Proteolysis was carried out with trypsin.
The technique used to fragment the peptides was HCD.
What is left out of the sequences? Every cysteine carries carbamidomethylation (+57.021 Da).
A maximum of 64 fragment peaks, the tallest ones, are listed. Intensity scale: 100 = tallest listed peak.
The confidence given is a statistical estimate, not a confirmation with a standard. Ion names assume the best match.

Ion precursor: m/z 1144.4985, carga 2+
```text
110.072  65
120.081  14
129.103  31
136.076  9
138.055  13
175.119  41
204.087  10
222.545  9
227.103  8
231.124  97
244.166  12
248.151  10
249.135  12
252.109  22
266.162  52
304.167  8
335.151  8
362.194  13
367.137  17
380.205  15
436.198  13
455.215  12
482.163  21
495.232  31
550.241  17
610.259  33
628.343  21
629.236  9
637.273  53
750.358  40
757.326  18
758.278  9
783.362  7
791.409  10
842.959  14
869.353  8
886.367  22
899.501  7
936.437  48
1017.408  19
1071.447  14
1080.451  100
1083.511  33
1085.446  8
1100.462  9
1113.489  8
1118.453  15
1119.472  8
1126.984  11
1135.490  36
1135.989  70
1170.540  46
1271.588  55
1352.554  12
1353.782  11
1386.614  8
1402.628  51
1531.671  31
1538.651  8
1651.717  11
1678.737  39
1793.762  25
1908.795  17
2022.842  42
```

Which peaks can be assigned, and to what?
175.119 [y_1], 335.151 [y_2], 436.198 [y_3], 550.241 [y_4], 637.273 [y_5], 750.358 [y_6], 936.437 [y_7], 1083.511 [y_8], 1170.540 [y_9], 1271.588 [y_10], 1402.628 [y_11], 1531.671 [y_12], 1678.737 [y_13], 1793.762 [y_14], 1908.795 [y_15], 2022.842 [y_16], 1080.451 [y_17^2], 266.162 [b_2], 380.205 [b_3], 495.232 [b_4], 610.259 [b_5], 757.326 [b_6], 886.367 [b_7], 1017.408 [b_8], 1118.453 [b_9], 1352.554 [b_11], 1538.651 [b_12], 1651.717 [b_13], 1071.447 [y_17-18^2], 248.151 [b_2-18], 249.135 [b_2-17], 362.194 [b_3-18], 1135.490 [p-18^2], 1135.989 [p-17^2], 252.109 [int(HN)], 367.137 [int(HND)], 482.163 [int(HNDD)], 110.072 [Imm-H], 120.081 [Imm-F]

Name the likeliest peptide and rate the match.
KHNDDFEMTSFWLSNTCR
Conf.: very high, 99%
Close rivals: none

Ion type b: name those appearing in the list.
b2, b3, b4, b5, b6, b7, b8, b9, b11, b12 and b13.

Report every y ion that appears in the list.
y1, y2, y3, y4, y5, y6, y7, y8, y9, y10, y11, y12, y13, y14, y15, y16 and y17.

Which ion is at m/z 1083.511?
m/z 1083.511 is identified as y_8, representing the last 8 residues (FWLSNTCR), charge 1+.

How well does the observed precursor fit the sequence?
By calculation the m/z is 1144.4966, which means an error of +1.7 ppm.